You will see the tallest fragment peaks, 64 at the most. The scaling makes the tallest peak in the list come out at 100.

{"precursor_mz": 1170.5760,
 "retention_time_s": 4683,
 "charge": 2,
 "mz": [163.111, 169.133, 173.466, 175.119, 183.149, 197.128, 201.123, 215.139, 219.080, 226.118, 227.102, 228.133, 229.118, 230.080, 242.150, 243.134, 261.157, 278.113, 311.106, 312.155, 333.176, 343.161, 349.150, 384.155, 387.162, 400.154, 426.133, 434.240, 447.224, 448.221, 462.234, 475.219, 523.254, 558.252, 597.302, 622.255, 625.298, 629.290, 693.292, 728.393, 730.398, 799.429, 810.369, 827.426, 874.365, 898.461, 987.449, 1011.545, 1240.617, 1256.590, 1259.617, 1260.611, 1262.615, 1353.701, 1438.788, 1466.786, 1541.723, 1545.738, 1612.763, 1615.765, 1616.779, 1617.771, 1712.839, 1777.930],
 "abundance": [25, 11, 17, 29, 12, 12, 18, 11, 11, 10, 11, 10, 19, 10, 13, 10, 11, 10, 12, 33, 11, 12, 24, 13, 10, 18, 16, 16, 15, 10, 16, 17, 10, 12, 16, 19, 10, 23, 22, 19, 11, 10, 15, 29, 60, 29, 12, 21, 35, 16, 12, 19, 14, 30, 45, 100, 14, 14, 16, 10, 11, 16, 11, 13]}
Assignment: RDDIEVVAINDLLPVDYM[+15.9949]AY - 0.99
PTMs: oxidation on M18 | Elemental formula: C104H162N24O35S | Bonds covered: 10 of 19 | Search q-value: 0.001 | Precursor neutral mass: 2339.137 Da | Residues the ladder does not order: R1-D3, I4-E5, N10-D11, P14-D16, M18-Y20
Fragment matches: internal-PVD 312.155; internal-IND 343.161; b3 387.162; y3 400.154; internal-DYM[+15.9949] 426.133; internal-PVDY 475.219; internal-PVDYM[+15.9949] 622.255; b5 629.290; internal-PVDYM[+15.9949]A 693.292; a7 799.429; y7-CH4SO 810.369; b7 827.426; y7 874.365; b8 898.461; y8 987.449; b9 1011.545; b11 1240.617; b12 1353.701; a13 1438.788; b13 1466.786; b16 1777.930

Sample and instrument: Proteins were proteolysed with trypsin. MS/MS on Orbitrap Fusion, fragmentation by HCD.